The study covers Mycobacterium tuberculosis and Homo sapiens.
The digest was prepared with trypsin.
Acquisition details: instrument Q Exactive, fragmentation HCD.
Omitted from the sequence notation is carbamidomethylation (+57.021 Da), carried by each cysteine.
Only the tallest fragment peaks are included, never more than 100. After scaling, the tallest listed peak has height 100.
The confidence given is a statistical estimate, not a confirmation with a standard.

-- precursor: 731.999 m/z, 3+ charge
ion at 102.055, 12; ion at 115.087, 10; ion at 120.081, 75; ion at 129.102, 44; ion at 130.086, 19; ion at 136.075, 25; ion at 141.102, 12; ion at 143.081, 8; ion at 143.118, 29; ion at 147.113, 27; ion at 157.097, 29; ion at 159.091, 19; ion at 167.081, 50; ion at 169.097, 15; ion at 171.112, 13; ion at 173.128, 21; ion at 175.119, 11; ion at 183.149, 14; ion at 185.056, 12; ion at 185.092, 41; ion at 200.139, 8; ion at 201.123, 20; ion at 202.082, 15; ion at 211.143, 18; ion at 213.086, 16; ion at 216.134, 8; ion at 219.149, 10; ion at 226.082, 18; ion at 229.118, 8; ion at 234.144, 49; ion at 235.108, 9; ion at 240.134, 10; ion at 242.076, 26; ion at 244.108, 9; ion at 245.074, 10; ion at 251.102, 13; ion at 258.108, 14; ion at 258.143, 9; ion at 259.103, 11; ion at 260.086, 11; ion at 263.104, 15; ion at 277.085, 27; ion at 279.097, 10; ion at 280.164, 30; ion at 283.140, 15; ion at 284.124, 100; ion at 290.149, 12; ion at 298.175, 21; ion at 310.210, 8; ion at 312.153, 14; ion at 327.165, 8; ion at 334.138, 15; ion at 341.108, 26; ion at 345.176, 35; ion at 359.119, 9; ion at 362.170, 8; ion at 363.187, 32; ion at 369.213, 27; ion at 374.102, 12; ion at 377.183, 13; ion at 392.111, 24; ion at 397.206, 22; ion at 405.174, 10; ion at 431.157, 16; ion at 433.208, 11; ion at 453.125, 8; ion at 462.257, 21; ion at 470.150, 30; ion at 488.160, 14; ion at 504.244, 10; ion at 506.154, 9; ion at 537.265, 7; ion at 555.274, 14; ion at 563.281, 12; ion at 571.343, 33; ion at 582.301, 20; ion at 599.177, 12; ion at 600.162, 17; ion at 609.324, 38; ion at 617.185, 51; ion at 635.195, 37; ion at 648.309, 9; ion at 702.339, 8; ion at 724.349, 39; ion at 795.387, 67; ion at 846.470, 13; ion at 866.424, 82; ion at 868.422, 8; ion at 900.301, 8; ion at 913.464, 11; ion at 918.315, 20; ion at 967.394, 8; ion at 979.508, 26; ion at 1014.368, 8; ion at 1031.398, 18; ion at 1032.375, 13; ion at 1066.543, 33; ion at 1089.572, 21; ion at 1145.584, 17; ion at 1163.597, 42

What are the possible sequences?
ENDEM[+15.9949]PADLPSLAADFVESK
Est. probability: 99%

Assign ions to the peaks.
147.113 (y1+), 234.144 (y2+), 363.187 (y3+), 462.257 (y4+), 609.324 (y5+), 724.349 (y6+), 795.387 (y7+), 866.424 (y8+), 979.508 (y9+), 1066.543 (y10+), 1163.597 (y11+), 582.301 (y11++), 359.119 (b3+), 488.160 (b4+), 635.195 (b5+), 918.315 (b8+), 1031.398 (b9+), 129.102 (y1-H2O+), 130.086 (y1-NH3+), 216.134 (y2-H2O+), 345.176 (y3-H2O+), 1145.584 (y11-H2O+), 226.082 (b2-H2O+), 341.108 (b3-H2O+), 470.150 (b4-H2O+), 617.185 (b5-H2O+), 900.301 (b8-H2O+), 967.394 (b9-CH4SO+), 1014.368 (b9-NH3+), 102.055 (a1+), 115.087 (int AA-CO), 141.102 (int PA-CO), 143.081 (int AA), 157.097 (int PS-CO), 167.081 (int PS-H2O), 169.097 (int PA), 173.128 (int SL-CO), 183.149 (int LP-CO), 185.092 (int PS), 201.123 (int SL), 211.143 (int LP), 229.118 (int DL), 235.108 (int DF-CO), 245.074 (int DE), 258.108 (int AAD), 263.104 (int DF), 277.085 (int EM[+15.9949]), 280.164 (int LPS-H2O), 284.124 (int PAD), 298.175 (int LPS), 334.138 (int ADF), 362.170 (int DFV), 369.213 (int PSLA), 374.102 (int DEM[+15.9949]-H2O), 392.111 (int DEM[+15.9949]), 397.206 (int PADL), 405.174 (int AADF), 431.157 (int M[+15.9949]PAD), 433.208 (int ADFV), 506.154 (int NDEM[+15.9949]), 555.274 (int PSLAAD), 120.081 (imm F)

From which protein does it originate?
Albumin (ALB, P02768, Homo sapiens), residues 318 to 337.

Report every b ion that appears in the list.
b3, b4, b5, b8 and b9.

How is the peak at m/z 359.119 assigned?
That's b3+ at m/z 359.119, in other words the first 3 residues (END), charge 1+.